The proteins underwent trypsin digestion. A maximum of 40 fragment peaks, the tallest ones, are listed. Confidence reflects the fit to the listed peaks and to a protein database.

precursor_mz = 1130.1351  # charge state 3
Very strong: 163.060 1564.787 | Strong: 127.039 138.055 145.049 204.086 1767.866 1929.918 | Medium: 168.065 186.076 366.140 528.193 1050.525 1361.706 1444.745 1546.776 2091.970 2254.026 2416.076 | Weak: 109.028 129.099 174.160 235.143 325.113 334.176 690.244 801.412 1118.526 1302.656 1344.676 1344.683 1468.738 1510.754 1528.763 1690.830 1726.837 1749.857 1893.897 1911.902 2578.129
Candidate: not identified